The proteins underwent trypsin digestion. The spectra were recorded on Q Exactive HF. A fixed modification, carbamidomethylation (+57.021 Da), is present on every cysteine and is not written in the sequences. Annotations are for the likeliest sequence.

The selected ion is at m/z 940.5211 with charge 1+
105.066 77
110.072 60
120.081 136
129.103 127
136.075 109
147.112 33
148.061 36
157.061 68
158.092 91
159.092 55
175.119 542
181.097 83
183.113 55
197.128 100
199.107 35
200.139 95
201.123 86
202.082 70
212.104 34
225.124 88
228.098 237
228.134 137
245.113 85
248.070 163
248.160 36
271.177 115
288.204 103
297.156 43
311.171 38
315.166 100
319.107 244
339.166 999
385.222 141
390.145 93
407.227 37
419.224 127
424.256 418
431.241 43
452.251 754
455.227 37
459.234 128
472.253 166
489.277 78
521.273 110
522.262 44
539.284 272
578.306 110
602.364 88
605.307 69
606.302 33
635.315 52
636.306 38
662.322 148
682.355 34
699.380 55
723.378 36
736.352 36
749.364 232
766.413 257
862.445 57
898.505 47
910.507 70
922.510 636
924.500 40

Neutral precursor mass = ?
The expression (m/z − 1.00728) × 1 evaluates to 939.514 Da.

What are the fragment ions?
{"b3": 339.166, "b4": 452.251, "prec-H2O": 922.510, "y1": 175.119, "a4": 424.256, "b5": 539.284, "b7": 766.413, "y4-NH3": 472.253, "int(IN)": 228.134, "b5-H2O": 521.273, "y2": 288.204, "a2": 197.128, "int(NLS)": 315.166, "int(IN-CO)": 200.139, "b2": 225.124, "y5": 602.364, "int(LS)": 201.123, "y4": 489.277, "int(SN)": 202.082, "int(LS-H2O)": 183.113, "y6-NH3": 699.380, "b6-H2O": 635.315, "b5-NH3": 522.262, "int(NLS-H2O)": 297.156, "b6-NH3": 636.306, "a3": 311.171}

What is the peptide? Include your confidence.
* (pyro)-QINLSNIR (0.99)

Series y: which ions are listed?
y1, y2, y4 and y5.

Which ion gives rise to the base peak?
Identity of m/z 339.166: b3 - the first 3 residues (QIN), charge 1+.